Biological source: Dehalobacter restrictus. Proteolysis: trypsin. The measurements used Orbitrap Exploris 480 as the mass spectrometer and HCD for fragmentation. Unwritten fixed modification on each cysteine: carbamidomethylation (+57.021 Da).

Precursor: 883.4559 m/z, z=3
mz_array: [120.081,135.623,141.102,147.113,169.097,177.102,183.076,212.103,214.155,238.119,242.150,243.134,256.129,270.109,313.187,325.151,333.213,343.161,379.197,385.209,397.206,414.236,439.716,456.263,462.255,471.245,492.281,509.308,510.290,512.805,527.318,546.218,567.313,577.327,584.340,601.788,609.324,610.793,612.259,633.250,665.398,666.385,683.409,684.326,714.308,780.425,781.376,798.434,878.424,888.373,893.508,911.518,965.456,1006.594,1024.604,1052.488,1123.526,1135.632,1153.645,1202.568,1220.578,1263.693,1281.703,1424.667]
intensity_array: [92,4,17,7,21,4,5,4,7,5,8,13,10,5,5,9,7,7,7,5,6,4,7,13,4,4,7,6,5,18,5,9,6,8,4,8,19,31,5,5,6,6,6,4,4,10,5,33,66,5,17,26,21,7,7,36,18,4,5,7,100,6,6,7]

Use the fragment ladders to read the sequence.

Converting the precursor at m/z 883.4559 (3+) to neutral mass gives 2647.346 Da.

y ladder, read from the C-terminal end, beginning with water plus a proton (19.018):
y1 147.113: +128.095 = K
y3 333.213: +186.100 = a gap, perhaps S + V
y4 462.255: +129.042 = E
y5 609.324: +147.069 = F
y7 781.376: +172.052 = a gap, perhaps D + G
y8 878.424: +97.048 = P
y9 965.456: +87.032 = S
y10 1052.488: +87.032 = S
y11 1123.526: +71.038 = A
y12 1220.578: +97.052 = P
y14 1424.667: +204.089 = a gap, perhaps F + G
Final y -> MH+: 1223.69 = an unread stretch

Beginning at a proton (1.007), read the b ions from the N-terminus:
b2 242.150: +241.143 = a gap, perhaps L/I + Q
b3 313.187: +71.037 = A
b4 414.236: +101.049 = T
b5 527.318: +113.082 = L/I
b6 584.340: +57.022 = G
b7 683.409: +99.069 = V
b8 798.434: +115.025 = D
b9 911.518: +113.084 = L/I
b10 1024.604: +113.086 = L/I
b11 1153.645: +129.041 = E
b ion 1281.703: +128.058 = a gap, perhaps Q, or A + G

Between the cleavages of b 1153.645 and y 1424.667, by the precursor mass: 71.05 = A
Between the cleavages of b 1281.703 and y 1424.667, by the precursor mass: 57.01 = G
Between the cleavages of b 1281.703 and y 1220.578, by the precursor mass: 147.08 = F

Partial sequence: <241.143>ATLGVDLLEAGFPASSP<172.052>FE<186.100>K. Leu and Ile weigh the same, so both are written L.

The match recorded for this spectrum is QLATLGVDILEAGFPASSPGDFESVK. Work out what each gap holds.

241.143 = QL (calculated 241.143)
172.052 = GD (calculated 172.048)
186.100 = SV (calculated 186.100)
The whole peptide comes to 2647.338 Da, against 2647.346 measured.

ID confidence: almost certain
Fragment matches: 120.081 is immonium F, 141.102 is internal PA-CO, 147.113 is y1, 169.097 is internal PA, 214.155 is a2, 238.119 is internal PAS-H2O, 242.150 is b2, 243.134 is internal LE, 256.129 is internal PAS, 270.109 is internal PGD, 313.187 is b3, 333.213 is y3, 343.161 is internal PASS, 385.209 is internal LGVD, 397.206 is b4-NH3, 414.236 is b4, 439.716 is y8^2, 462.255 is y4, 471.245 is internal DILE, 509.308 is b5-H2O, 510.290 is b5-NH3, 527.318 is b5, 546.218 is internal PGDFE, 567.313 is b6-NH3, 584.340 is b6, 601.788 is y12-H2O^2, 609.324 is y5, 610.793 is y12^2, 633.250 is internal PGDFES, 665.398 is b7-H2O, 666.385 is b7-NH3, 683.409 is b7, 684.326 is y13^2, 780.425 is b8-H2O, 781.376 is y7, 798.434 is b8, 878.424 is y8, 893.508 is b9-H2O, 911.518 is b9, 965.456 is y9, 1006.594 is b10-H2O, 1024.604 is b10, 1052.488 is y10, 1123.526 is y11, 1135.632 is b11-H2O, 1153.645 is b11, 1202.568 is y12-H2O, 1220.578 is y12, 1263.693 is b13-H2O, 1281.703 is b13, 1424.667 is y14